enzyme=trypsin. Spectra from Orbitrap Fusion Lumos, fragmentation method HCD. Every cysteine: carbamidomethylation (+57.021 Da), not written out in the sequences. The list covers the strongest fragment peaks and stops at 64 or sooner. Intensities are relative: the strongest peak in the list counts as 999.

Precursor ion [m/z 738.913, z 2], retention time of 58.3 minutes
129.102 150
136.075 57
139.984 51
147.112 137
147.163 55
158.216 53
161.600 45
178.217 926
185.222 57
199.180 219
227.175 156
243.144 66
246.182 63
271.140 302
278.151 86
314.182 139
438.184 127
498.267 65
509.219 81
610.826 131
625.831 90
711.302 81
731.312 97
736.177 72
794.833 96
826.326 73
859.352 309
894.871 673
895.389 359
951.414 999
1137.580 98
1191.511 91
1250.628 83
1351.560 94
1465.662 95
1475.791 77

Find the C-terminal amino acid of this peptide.
That is lysine (K).

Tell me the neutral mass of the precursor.
1475.811 Da, obtained as 2 × (m/z − 1.00728).

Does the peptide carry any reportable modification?
Yes. To be listed: a diglycine remnant of ubiquitin on K4.

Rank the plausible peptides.
LLLK[GG]YSFHDVK (99%)

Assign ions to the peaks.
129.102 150 y1-H2O
136.075 57 Y immonium
139.984 51 none
147.112 137 y1
147.163 55 none
158.216 53 none
161.600 45 none
178.217 926 none
185.222 57 none
199.180 219 a2
227.175 156 b2
243.144 66 none
246.182 63 y2
271.140 302 none
278.151 86 none
314.182 139 none
438.184 127 none
498.267 65 y4
509.219 81 none
610.826 131 none
625.831 90 y9^2
711.302 81 none
731.312 97 none
736.177 72 none
794.833 96 none
826.326 73 none
859.352 309 none
894.871 673 none
895.389 359 none
951.414 999 none
1137.580 98 y8
1191.511 91 none
1250.628 83 none
1351.560 94 none
1465.662 95 none
1475.791 77 none

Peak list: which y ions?
y1, y2, y4, y8 and y9.

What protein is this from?
E3 ubiquitin-protein ligase RNF213 (RNF213, Q63HN8), residues 4137 to 4147.

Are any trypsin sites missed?
None.